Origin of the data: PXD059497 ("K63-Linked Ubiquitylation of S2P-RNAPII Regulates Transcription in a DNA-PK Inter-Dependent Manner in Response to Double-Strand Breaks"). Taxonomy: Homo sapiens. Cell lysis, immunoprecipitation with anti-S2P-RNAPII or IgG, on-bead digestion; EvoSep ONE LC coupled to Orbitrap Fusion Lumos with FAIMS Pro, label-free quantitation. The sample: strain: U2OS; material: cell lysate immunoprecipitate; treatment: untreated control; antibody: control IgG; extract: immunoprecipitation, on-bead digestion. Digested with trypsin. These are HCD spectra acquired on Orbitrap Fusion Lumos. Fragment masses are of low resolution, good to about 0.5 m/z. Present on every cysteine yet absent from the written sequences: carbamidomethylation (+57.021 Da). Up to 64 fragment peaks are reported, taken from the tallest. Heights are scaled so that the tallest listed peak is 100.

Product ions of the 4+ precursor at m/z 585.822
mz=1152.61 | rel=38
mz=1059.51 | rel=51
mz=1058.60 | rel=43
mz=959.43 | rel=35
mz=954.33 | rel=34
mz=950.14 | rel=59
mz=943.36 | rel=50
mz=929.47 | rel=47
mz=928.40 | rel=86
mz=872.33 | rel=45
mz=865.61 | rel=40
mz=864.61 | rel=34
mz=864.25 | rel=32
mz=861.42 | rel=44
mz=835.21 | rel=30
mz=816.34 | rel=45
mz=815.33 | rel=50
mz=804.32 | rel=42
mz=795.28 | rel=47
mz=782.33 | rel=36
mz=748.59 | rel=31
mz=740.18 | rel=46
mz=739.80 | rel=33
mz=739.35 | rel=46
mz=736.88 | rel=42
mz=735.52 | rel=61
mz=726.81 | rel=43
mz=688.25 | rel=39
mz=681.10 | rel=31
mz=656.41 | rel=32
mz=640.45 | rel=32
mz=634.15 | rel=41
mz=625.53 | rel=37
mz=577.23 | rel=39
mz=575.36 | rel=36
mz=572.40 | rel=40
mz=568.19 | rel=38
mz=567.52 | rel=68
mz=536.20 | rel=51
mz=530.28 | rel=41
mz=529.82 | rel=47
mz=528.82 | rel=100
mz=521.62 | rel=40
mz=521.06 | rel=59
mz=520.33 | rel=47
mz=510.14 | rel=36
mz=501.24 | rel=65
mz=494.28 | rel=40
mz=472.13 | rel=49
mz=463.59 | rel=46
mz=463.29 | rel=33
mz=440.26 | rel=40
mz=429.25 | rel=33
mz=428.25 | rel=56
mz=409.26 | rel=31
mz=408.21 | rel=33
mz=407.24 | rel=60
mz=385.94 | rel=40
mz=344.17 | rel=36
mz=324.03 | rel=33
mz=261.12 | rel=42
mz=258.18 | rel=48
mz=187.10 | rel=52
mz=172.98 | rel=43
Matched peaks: 344.17 (b(6)(2+)), 407.24 (y(3)), 472.13 (b(9)(2+)), 494.28 (y(4)), 528.82 (b(10)(2+)), 739.35 (b(14)(2+)), 815.33 (b(7)), 872.33 (b(8)), 943.36 (b(9)), 1058.60 (y(9))
Putative peptide: KSARDEQGALLLGHELQSFLK [near certain, 99%]
Monoisotopic mass: 2339.2597 Da | Intensity explained: 18% | Species: Homo sapiens